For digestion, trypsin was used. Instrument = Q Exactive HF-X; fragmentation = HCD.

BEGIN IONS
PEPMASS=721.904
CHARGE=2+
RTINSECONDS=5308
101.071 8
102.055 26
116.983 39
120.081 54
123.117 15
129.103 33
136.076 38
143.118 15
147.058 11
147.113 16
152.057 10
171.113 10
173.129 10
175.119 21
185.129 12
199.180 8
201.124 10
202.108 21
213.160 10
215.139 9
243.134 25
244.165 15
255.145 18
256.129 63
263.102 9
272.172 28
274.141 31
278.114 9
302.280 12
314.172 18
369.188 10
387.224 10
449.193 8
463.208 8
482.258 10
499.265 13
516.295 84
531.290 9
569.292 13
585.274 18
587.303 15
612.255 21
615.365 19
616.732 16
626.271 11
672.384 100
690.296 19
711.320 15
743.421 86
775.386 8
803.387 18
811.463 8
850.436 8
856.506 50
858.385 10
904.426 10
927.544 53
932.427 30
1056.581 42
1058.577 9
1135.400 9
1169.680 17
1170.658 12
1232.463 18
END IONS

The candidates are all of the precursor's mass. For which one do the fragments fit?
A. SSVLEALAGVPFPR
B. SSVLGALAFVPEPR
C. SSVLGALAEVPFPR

Candidate A, SSVLEALAGVPFPR.

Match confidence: confident
Matched peaks:
mz,ion
102.055,immonium E
120.081,immonium F
175.119,y1
185.129,internal AL
213.160,internal VL
215.139,internal LE-CO
243.134,internal LE
255.145,y2-NH3
256.129,b3-H2O
272.172,y2
274.141,b3
314.172,internal LEA
387.224,b4
499.265,y4-NH3
516.295,y4
569.292,b6-H2O
587.303,b6
615.365,y5
672.384,y6
743.421,y7
856.506,y8
927.544,y9
1056.581,y10
1169.680,y11